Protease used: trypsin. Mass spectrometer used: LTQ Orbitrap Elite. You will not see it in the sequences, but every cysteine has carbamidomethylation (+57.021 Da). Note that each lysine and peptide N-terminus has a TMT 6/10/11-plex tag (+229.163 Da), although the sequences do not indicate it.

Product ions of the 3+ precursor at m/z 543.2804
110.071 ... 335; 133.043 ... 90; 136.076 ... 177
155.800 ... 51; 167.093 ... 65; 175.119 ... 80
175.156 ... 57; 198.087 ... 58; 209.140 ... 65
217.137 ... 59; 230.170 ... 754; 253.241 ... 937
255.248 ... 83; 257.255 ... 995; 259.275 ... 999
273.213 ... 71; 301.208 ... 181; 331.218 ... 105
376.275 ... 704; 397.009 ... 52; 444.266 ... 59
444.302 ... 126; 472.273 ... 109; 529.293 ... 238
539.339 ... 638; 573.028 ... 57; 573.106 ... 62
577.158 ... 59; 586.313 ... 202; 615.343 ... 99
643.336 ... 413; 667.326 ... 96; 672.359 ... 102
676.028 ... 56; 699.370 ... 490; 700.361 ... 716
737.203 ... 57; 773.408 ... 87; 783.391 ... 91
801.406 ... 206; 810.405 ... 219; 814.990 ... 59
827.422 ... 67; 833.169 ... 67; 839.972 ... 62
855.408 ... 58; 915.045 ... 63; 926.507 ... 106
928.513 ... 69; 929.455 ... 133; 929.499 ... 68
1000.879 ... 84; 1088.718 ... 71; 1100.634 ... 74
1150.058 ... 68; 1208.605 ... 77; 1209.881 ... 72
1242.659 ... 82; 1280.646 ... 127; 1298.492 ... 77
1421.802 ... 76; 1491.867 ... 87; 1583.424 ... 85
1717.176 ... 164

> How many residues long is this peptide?
Peptide length = 13 residues.

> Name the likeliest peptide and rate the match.
AGGGGGGGTQCYK, confident, 99%

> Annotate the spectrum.
- tag ion, 230.17
- b8, 700.36
- y1, 376.28
- y2, 539.34
- y3, 699.37
- b7, 643.34
- b5, 529.29
- y4-NH3, 810.41
- b9, 801.41
- b6, 586.31
- b1, 301.21
- imm. Y, 136.08
- b10, 929.46
- b4, 472.27
- a8, 672.36
- a7, 615.34
- b9-H2O, 783.39
- imm. C(cam), 133.04
- a9, 773.41
- a1, 273.21
- y4, 827.42

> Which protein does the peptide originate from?
Cellular nucleic acid-binding protein (MGAL_10B003447, A0A8B6EM47), residues 42 to 54.

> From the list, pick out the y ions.
y1, y2, y3 and y4.